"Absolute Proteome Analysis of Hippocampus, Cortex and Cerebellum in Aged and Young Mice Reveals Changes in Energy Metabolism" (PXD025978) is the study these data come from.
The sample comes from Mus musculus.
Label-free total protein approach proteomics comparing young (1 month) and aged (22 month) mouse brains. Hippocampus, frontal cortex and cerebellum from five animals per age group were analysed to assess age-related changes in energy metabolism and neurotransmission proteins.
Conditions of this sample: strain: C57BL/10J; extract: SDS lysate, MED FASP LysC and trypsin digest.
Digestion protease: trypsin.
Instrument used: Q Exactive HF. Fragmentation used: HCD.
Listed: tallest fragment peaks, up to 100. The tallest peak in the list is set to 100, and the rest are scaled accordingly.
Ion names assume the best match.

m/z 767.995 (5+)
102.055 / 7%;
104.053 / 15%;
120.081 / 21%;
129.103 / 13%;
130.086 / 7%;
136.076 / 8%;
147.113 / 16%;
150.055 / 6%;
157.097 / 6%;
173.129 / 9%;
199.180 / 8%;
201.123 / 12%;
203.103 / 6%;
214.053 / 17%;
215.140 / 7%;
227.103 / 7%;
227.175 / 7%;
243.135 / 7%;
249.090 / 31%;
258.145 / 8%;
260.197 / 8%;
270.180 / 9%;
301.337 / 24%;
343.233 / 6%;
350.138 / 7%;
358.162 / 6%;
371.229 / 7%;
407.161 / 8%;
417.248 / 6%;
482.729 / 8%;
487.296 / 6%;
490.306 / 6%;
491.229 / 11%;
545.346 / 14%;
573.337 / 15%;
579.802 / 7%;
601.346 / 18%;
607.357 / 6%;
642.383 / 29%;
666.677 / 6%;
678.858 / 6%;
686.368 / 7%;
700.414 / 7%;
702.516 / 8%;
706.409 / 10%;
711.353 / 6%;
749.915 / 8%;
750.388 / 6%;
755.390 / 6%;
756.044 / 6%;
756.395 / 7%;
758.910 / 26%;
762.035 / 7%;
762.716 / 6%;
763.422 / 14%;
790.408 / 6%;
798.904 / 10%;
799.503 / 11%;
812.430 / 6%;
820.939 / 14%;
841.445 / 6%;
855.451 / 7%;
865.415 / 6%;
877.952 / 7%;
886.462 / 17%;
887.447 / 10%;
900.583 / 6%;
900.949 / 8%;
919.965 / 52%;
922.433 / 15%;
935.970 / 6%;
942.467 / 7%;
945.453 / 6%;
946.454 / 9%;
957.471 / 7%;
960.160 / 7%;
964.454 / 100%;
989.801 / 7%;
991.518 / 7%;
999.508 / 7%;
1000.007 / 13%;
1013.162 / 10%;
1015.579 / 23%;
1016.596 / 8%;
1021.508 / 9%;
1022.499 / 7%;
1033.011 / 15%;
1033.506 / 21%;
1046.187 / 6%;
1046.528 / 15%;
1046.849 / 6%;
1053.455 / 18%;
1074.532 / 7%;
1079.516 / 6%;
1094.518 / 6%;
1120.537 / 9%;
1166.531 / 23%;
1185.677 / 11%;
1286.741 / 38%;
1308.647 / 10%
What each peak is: 487.30 [y4], 601.35 [y5], 700.41 [y6], 642.38 [y12 2+], 706.41 [y13 2+], 763.42 [y14 2+], 820.94 [y15 2+], 886.46 [y16 2+], 999.51 [y18 2+], 666.68 [y18 3+], 1046.53 [y27 3+], 243.14 [b2], 358.16 [b3], 812.43 [b7], 755.39 [b12 2+], 798.90 [b13 2+], 855.45 [b14 2+], 919.97 [b15 2+], 1033.01 [b17 2+], 1013.16 [b26 3+], 1046.19 [b27 3+], 877.95 [y16-NH3 2+], 942.47 [y17-NH3 2+], 215.14 [a2], 270.18 [int(VAV)], 102.06 [Imm-E], 104.05 [Imm-M], 120.08 [Imm-F], 1000.01 [y18 2+ M+1], 1033.51 [b17 2+ M+1]
Suggested sequence: LEDLEVIQHRFESLEPEMN[+0.9840]NQASRVAVVNQIAR (confidence 75%); alternatively LEDLEVIQHRFESLEPEMNN[+0.9840]QASRVAVVNQIAR (confidence 20%)
Too few site-determining ions to place the modification firmly.
Organism: Mus musculus
Neutral mass: 3834.939 Da